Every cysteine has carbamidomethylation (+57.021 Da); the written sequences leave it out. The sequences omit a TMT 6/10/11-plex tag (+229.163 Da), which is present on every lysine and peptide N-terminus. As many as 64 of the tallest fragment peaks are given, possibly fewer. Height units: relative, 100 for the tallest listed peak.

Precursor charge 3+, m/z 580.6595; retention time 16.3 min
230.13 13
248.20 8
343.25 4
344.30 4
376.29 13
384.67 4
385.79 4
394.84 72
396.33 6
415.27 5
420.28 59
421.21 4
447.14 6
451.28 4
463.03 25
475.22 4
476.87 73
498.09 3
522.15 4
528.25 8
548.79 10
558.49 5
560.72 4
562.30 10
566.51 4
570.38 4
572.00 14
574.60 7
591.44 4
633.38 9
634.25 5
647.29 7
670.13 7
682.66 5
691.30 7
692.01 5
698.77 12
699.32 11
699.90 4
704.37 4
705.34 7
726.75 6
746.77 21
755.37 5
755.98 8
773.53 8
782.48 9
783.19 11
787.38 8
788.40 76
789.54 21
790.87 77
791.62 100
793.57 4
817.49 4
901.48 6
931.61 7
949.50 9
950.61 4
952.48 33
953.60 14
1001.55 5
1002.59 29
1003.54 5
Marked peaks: 376.29: y1+ +K | 447.14: y2+ +A | 562.30: y3+ +D | 691.30: y4+ +E | 788.40: y5+ +P | 394.84: y5++ | 901.48: y6+ +L | 451.28: y6++ | 420.28: b6++ | 952.48: b7+ +L | 476.87: b7++ | 647.29: b10++ +PED | 789.54: y5+ isotope | 953.60: b7+ isotope
Potential peptides:
1. GHVMNALPEDAK (confidence 0.99)
Modified residues: only the fixed ones
Chemical formula: C70[13C]8H128N18[15N]2O22S
Theoretical neutral mass: 1738.9442 Da
Precursor error: +7.2 ppm
Taxon: Escherichia coli
Neutral mass: 1738.957 Da

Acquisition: Species sampled: Escherichia coli. Enzyme used for proteolysis: trypsin. MS2 spectra: CID, acquired on Orbitrap Fusion. Fragment masses are of low resolution, good to about 0.5 m/z.